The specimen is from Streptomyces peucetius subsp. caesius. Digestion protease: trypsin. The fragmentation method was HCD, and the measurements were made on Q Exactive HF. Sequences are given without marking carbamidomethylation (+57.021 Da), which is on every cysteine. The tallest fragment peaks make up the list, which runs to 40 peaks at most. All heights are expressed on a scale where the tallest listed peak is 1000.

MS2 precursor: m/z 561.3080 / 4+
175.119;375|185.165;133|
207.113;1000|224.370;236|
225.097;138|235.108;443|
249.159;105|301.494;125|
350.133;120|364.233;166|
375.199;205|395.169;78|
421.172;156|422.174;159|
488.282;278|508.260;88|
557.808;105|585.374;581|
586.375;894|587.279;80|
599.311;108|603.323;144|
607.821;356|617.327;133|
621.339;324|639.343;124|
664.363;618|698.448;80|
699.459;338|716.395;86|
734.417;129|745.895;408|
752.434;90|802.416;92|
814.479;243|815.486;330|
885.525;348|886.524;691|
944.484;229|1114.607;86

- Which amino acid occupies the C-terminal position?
  Arginine, R.

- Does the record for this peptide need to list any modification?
  No modifications to list.

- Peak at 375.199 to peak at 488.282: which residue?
  Observed difference: 113.083. Matching residue: leucine or isoleucine (L/I). Residue mass: 113.084.

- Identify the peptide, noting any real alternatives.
  1. IIHSSTLYLNRPMVELAER, very high

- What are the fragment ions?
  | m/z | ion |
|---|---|
| 175.119 | y1 |
| 364.233 | b3 |
| 375.199 | y3 |
| 488.282 | y4 |
| 599.311 | y5-18 |
| 607.821 | y10^2 |
| 617.327 | y5 |
| 621.339 | b6-18 |
| 639.343 | b6 |
| 664.363 | y11^2 |
| 716.395 | y6 |
| 734.417 | b7-18 |
| 745.895 | y12^2 |
| 752.434 | b7 |
| 944.484 | y8 |

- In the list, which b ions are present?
  b3, b6 and b7.